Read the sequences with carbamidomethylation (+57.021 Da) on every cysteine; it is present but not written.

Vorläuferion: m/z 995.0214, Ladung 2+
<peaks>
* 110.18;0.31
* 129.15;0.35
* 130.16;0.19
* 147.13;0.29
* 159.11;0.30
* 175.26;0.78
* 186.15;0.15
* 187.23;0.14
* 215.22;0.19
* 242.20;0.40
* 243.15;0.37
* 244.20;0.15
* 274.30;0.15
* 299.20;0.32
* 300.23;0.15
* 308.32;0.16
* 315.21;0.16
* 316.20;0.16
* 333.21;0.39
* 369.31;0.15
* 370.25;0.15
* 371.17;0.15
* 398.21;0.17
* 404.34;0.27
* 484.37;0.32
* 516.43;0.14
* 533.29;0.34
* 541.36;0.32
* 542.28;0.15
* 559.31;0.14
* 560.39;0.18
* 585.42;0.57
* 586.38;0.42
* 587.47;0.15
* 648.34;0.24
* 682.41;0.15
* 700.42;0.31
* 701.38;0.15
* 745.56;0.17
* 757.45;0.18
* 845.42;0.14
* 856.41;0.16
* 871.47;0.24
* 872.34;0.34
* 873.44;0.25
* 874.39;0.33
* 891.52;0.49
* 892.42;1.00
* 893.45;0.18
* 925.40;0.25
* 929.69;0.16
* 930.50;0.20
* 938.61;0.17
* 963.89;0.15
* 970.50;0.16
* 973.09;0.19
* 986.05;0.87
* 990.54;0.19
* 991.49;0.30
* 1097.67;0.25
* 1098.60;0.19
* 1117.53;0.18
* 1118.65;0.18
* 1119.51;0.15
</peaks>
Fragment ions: y(1) = 147.13 | y(2) = 333.21 | y(3) = 404.34 | y(4) = 533.29 | y(5) = 648.34 | y(7) = 892.42 | y(8) = 991.49 | y(9)^2 = 560.39 | y(16)^2 = 938.61 | b(2) = 242.20 | b(3) = 299.20 | b(4) = 398.21 | b(7) = 757.45 | b(10) = 1097.67 | y(1)-H2O = 129.15 | y(2)-H2O = 315.21 | y(2)-NH3 = 316.20 | a(4) = 370.25 | y(15)^2 or y(7)-H2O = 874.39 | precursor-H2O^2 = 986.05 | imm W = 159.11 | y(7)+i = 893.45 | b(10)+i = 1098.60
Shortlist: {"IQGVETELKVPFN(deam)EAWK": "95%"}
PTMs: deamidation on N13
Formula: C92H141N21O28
Monoisotopic mass: 1988.0255 Da
Share of listed intensity explained: 43%
Bond coverage: 13 of 16
Precursor neutral mass: 1988.028 Da
Order not fixed by the main ion series: E5-E7, P11-F12

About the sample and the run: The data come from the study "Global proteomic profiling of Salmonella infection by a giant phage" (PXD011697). The sample: organism: Salmonella enterica serovar Typhimurium; material: cells; medium: M9CA medium with glucose. The proteins underwent trypsin digestion. Acquisition was done on Orbitrap Fusion Lumos. Expect fragment mass errors of up to 0.5 m/z.